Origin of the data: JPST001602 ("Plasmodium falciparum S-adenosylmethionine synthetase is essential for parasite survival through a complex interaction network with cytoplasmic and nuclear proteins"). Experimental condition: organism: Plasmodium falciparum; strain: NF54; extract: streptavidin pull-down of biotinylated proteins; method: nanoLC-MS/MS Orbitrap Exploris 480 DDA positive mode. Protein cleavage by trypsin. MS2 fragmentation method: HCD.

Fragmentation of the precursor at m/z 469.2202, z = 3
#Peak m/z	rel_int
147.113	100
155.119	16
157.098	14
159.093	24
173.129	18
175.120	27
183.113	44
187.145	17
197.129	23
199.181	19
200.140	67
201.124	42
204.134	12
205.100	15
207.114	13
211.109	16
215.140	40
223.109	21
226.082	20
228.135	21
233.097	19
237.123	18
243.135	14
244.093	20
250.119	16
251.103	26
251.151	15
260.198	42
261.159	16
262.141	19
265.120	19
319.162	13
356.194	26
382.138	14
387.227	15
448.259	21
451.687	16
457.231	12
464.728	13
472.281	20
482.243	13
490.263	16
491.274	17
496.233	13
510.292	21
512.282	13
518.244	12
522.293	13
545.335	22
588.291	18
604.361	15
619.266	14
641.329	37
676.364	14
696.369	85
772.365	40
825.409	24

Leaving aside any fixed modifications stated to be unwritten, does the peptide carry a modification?
No modifications to list.

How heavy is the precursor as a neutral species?
From (m/z − 1.00728) × 3 we get 1404.639 Da.

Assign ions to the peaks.
147.113 -> y1; 200.140 -> a2; 211.109 -> b2-NH3; 228.135 -> b2; 260.198 -> y2; 382.138 -> int(EDH); 512.282 -> y4; 641.329 -> y5; 772.365 -> y6

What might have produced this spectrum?
NIENYMEDHIK
How sure: 0.99

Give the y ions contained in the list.
y1, y2, y4, y5 and y6.

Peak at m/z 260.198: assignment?
It is y2 at m/z 260.198: the last 2 residues (IK), charge 1+.

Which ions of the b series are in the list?
b2.

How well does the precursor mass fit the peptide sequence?
Calculated m/z: 469.2187; error: +3.1 ppm.